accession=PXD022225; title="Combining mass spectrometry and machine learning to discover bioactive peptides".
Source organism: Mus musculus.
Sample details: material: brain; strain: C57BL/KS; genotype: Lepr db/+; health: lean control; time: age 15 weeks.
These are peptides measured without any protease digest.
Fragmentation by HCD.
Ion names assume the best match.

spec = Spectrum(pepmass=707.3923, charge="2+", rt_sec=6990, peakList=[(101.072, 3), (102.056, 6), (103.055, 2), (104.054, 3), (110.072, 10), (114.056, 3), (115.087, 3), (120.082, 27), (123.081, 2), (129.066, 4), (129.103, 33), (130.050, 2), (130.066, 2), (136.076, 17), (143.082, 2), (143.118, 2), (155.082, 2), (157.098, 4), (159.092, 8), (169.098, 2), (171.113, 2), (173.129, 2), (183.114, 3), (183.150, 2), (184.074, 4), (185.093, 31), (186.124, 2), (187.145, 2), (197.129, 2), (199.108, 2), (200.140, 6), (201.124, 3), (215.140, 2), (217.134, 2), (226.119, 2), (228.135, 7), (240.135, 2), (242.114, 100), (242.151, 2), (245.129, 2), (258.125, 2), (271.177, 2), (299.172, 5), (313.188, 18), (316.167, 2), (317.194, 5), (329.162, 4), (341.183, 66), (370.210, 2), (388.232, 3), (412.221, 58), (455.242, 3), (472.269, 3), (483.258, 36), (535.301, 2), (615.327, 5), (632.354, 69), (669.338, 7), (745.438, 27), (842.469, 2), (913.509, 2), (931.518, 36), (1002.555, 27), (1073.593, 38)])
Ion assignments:
317.194	y_3
388.232	y_4
535.301	y_5
632.354	y_6
745.438	y_7
931.518	y_8
1002.555	y_9
1073.593	y_10
114.056	b_1
185.093	b_2
242.114	b_3
341.183	b_4
412.221	b_5
483.258	b_6
669.338	b_7
143.082	y_2-H2O
615.327	y_6-NH3
157.098	a_2
313.188	a_4
101.072	AG-CO internal
129.066	AG internal
143.118	VA-CO internal
171.113	VA internal
217.134	PF-CO internal
228.135	AGV internal
242.151	VAA internal
245.129	PF internal
258.125	AW internal
299.172	AGVA internal
316.167	PFA internal
329.162	AAW internal
472.269	PFAR internal
120.082	imm. F
159.092	imm. W
Candidate peptides: {"(ac)-AAGVAAWLPFARAA": "almost certain, 99%"}
Elemental formula: C67H100N18O16
Theoretical neutral mass: 1412.7565 Da
Matched intensity: 83%